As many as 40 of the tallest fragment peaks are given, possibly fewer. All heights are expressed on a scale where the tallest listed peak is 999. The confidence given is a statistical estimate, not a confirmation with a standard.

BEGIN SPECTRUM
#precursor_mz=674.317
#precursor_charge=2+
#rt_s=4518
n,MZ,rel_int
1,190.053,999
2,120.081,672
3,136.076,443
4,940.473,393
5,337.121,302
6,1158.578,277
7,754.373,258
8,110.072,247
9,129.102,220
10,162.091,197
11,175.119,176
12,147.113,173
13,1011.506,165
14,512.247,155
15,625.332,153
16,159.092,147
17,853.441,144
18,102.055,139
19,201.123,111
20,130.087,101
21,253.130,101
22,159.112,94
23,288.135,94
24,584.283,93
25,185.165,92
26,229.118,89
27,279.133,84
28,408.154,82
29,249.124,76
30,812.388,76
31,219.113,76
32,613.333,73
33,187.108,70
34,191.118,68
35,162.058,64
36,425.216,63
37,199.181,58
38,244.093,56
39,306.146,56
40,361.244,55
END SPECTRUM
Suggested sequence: (ac)-M(ox)FASVELSSYR - 0.99
Modifications: acetylation on the N-terminus and oxidation on M1
Molecular formula: C59H90N14O20S
Theoretical neutral mass: 1346.6177 Da
Protein's organism: Drosophila melanogaster
Precursor neutral mass: 1346.619 Da
Residues whose order the peaks leave open: S9-Y10
Ions assigned:
y1	175.12
y3	425.22
y4	512.25
y5	625.33
y6	754.37
y7	853.44
y8	940.47
y9	1011.51
y10	1158.58
b1	190.05
b2	337.12
b3	408.15
a1	162.06
int(SV-CO)	159.11
int(SV)	187.11
int(FA-CO)	191.12
int(LS)	201.12
int(FA)	219.11
int(VE)	229.12
int(FAS-H2O)	288.14
int(FAS)	306.15
E immonium	102.06
F immonium	120.08
Y immonium	136.08

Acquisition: Sample species: Drosophila melanogaster. The proteins were cleaved with trypsin. Mass spectrometer Q Exactive, fragmentation HCD.